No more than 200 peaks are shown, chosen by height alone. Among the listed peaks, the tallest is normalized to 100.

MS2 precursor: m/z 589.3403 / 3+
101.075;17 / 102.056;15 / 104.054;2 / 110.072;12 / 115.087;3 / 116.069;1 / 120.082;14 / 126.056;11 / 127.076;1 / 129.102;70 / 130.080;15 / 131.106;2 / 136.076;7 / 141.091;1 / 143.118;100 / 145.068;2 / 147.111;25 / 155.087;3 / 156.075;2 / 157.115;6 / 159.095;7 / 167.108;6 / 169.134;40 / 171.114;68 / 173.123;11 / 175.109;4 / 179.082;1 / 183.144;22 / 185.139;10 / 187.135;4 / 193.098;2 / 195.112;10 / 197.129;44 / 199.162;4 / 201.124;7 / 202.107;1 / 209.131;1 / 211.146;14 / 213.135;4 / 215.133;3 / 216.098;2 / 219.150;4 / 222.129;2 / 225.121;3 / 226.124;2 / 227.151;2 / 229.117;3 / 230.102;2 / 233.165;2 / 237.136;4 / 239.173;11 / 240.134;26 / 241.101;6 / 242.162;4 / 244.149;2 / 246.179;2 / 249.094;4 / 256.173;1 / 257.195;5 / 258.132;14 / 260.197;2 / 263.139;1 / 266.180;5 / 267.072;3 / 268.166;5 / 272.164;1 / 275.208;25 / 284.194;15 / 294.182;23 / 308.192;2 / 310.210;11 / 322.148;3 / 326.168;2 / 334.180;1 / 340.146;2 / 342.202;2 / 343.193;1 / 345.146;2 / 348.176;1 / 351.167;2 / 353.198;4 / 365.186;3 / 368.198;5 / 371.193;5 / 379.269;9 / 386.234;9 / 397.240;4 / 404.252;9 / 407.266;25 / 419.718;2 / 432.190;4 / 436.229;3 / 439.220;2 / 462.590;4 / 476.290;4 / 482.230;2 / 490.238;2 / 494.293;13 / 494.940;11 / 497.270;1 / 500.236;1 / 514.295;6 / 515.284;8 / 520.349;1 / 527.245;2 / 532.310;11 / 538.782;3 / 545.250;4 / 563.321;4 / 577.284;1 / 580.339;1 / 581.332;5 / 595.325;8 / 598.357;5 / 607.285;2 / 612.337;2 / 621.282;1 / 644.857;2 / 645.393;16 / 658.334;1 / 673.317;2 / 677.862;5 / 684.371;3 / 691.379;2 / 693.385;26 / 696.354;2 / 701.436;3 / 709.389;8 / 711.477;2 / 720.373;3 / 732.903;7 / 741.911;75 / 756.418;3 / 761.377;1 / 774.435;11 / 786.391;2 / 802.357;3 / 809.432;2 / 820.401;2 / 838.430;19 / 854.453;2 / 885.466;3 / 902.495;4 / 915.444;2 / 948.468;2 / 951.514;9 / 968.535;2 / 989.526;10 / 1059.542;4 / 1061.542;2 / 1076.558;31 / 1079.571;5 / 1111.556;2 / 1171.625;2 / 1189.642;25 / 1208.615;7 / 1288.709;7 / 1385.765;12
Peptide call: GLLPPVISSQELQEKK - confident
PTMs: none; Monoisotopic mass: 1764.9985 Da; Precursor mass error: +0.3 ppm; Residues the ladder does not order: G1-L2
Identified fragments: 147.111 is y1, 275.208 is y2, 404.252 is y3, 532.310 is y4, 645.393 is y5, 774.435 is y6, 902.495 is y7, 989.526 is y8, 1076.558 is y9, 538.782 is y9++, 1189.642 is y10, 595.325 is y10++, 1288.709 is y11, 644.857 is y11++, 1385.765 is y12, 693.385 is y12++, 741.911 is y13++, 494.940 is y13+++, 171.114 is b2, 284.194 is b3, 129.102 is y1-H2O, 257.195 is y2-H2O, 514.295 is y4-H2O, 515.284 is y4-NH3, 885.466 is y7-NH3, 1171.625 is y10-H2O, 732.903 is y13-H2O++, 143.118 is a2, 169.134 is internal PV-CO, 195.112 is internal PP, 197.129 is internal PV, 201.124 is internal IS, 211.146 is internal LP, 216.098 is internal SQ, 294.182 is internal PPV, 310.210 is internal PVI, 371.193 is internal QEL, 407.266 is internal LPPV, 500.236 is internal ELQE, 581.332 is internal PPVISS, 612.337 is internal PVISSQ, 102.056 is immonium E

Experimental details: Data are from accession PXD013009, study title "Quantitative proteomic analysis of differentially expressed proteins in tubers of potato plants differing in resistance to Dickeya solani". Species of origin: Solanum tuberosum. Protein cleavage by trypsin. MS/MS acquired on Q Exactive.